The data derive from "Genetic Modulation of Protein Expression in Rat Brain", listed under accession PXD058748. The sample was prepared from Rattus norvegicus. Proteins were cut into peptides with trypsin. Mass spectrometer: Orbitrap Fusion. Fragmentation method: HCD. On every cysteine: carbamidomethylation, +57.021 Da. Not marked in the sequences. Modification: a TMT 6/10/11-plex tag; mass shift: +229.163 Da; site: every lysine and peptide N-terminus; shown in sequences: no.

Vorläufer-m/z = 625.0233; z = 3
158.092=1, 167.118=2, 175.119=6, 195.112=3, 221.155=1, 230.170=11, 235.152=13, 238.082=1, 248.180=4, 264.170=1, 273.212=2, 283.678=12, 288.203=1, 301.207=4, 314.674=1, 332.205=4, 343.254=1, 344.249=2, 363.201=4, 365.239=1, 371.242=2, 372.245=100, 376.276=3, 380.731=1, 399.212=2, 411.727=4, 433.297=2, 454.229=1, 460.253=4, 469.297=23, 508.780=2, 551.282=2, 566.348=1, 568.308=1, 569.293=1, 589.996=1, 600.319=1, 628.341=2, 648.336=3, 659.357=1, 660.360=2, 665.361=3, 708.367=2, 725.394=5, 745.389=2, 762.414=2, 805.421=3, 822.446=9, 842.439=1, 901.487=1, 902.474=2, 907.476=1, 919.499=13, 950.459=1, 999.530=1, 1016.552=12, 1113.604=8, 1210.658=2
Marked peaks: 175.119 [y1]; 628.341 [y6]; 314.674 [y6 2+]; 725.394 [y7]; 363.201 [y7 2+]; 822.446 [y8]; 411.727 [y8 2+]; 919.499 [y9]; 460.253 [y9 2+]; 1016.552 [y10]; 508.780 [y10 2+]; 1113.604 [y11]; 1210.658 [y12]; 301.207 [b1]; 372.245 [b2]; 469.297 [b3]; 566.348 [b4]; 158.092 [y1-NH3]; 708.367 [y7-NH3]; 805.421 [y8-NH3]; 901.487 [y9-H2O]; 902.474 [y9-NH3]; 999.530 [y10-NH3]; 273.212 [a1]; 344.249 [a2]; 167.118 [int PP-CO]; 195.112 [int PP]; 454.229 [int PLGAD]; 551.282 [int PPLGAD]; 230.170 [intact tag]
Match: AAPPPPPPPPPPLGADR (confidence 0.99)
Elemental formula: C85[13C]4H138N21[15N]O22 | Monoisotopic mass: 1872.0461 Da | Precursor error: +1.1 ppm | Bond coverage: 12 of 16 | From protein: Serine/threonine-protein phosphatase 2B catalytic subunit beta isoform (Ppp3cb, P20651) | Species: Rattus norvegicus | Measured neutral mass: 1872.048 Da | Stretches of unproven order: P12-D16